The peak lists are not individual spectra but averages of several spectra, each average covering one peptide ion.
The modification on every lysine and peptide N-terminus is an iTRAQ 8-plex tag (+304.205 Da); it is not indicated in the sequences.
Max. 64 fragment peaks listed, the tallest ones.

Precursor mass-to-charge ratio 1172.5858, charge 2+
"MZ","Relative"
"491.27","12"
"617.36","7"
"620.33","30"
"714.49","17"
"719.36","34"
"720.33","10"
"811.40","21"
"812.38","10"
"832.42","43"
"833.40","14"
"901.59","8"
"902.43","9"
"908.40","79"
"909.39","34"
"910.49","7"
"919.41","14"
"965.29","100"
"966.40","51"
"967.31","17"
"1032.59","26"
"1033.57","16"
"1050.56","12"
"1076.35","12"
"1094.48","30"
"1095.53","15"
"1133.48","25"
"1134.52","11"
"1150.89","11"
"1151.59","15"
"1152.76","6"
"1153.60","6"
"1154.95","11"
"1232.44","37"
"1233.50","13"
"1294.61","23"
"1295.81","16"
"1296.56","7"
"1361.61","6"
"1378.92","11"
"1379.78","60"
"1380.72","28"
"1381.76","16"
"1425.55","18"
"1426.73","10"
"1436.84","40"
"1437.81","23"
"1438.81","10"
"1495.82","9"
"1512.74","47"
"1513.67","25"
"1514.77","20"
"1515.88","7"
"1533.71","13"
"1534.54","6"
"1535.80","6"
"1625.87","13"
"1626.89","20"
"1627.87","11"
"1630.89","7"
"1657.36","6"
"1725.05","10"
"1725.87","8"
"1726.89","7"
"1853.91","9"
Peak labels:
y5	617.36
y6 +P	714.49
y7 +P	811.40
y8 +P	908.40
y9 +G	965.29
y10 +E	1094.48
y12 +TV	1294.61
y13 +M	1425.55
y14 +S	1512.74
y15 +I	1625.87
y17 +EV	1853.91
b2 +GE	491.27
b3 +E	620.33
b4 +V	719.36
b5 +I	832.42
b6 +S	919.41
b7 +M	1050.56
b8 +T	1151.59
b10 +VE	1379.78
b11 +G	1436.84
b12 +P	1533.71
b13 +P	1630.89
b6-H2O	901.59
b6-NH3	902.43
b7-H2O	1032.59
b8-H2O	1133.48
b10-H2O	1361.61
b4 13C	720.33
y7 13C	812.38
b5 13C	833.40
y8 13C	909.39
y9 13C	966.40
b7-H2O 13C	1033.57
y10 13C	1095.53
b8-H2O 13C	1134.52
b8 13C	1152.76
y12 13C	1295.81
b10 13C	1380.72
y13 13C	1426.73
b11 13C	1437.81
y14 13C	1513.67
b12 13C	1534.54
Assignment: GEEVISMTVEGPPPPEESR
Probability: 99%
Modifications: only the fixed ones | Chemical formula: C93[13C]7H162N25[15N]O36S | Calculated mass: 2343.1571 Da | Explained intensity: 79%

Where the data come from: The sample was prepared from Arabidopsis thaliana. The data were collected using CID fragmentation. Fragment m/z values are accurate only to about 0.5.